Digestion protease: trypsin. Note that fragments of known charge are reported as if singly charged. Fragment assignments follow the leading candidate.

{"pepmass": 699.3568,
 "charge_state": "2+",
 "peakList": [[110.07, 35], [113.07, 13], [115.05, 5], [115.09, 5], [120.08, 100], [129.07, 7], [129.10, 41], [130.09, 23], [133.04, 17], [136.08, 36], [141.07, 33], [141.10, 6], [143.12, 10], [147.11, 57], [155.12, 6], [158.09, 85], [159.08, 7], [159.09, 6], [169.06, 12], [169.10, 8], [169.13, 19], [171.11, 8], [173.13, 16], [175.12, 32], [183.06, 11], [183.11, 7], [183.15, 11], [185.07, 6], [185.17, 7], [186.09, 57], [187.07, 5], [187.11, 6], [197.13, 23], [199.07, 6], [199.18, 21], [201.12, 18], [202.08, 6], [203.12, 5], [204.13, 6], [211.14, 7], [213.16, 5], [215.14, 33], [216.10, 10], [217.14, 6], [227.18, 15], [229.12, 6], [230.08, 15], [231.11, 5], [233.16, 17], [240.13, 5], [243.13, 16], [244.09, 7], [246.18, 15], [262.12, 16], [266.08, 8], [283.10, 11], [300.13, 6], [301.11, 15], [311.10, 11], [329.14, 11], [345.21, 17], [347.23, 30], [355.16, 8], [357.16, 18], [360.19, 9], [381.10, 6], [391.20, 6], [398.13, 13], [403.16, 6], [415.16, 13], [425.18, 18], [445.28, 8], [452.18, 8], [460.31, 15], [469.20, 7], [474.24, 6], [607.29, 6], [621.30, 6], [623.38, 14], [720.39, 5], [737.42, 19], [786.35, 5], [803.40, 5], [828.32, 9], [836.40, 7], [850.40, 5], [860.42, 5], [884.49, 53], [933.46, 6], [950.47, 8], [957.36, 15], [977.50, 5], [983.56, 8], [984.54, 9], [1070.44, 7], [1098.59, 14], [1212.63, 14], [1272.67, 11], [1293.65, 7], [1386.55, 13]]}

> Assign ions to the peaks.
| m/z | ion |
|---|---|
| 147.11 | y1 +K |
| 246.18 | y2 +V |
| 347.23 | y3 +T |
| 460.31 | y4 +L |
| 623.38 | y5 +Y |
| 737.42 | y6 +N |
| 884.49 | y7 +F |
| 983.56 | y8 +V |
| 1098.59 | y9 +D |
| 1212.63 | y10 +N |
| 186.09 | b2 +NA |
| 300.13 | b3 +N |
| 415.16 | b4 +D |
| 129.10 | y1-H2O |
| 130.09 | y1-NH3 |
| 720.39 | y6-NH3 |
| 169.06 | b2-NH3 |
| 283.10 | b3-NH3 |
| 398.13 | b4-NH3 |
| 158.09 | a2 |
| 173.13 | internal TV-CO |
| 183.11 | internal TV-H2O |
| 197.13 | internal LT-H2O |
| 201.12 | internal TV |
| 202.08 | internal ND-CO |
| 215.14 | internal LT |
| 230.08 | internal ND |
| 262.12 | internal FN |
| 301.11 | internal AND |
| 329.14 | internal NDV |
| 391.20 | internal NYL |
| 425.18 | internal FNY |
| 120.08 | imm F |
| 136.08 | imm Y |

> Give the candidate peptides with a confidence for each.
NANDVFNYLTVK, probability 0.99

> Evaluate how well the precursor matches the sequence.
The error is +0.3 ppm relative to the theoretical m/z of 699.3566.

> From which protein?
SFRICE_004621 (SFRICE_004621, A0A2H1VSX8, Spodoptera frugiperda), residues 35 to 46 (other genes whose proteins hold it: 1).

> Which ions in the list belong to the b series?
b2, b3 and b4.

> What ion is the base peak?
At m/z 120.08 the ion is imm F, which denotes the immonium ion of phenylalanine.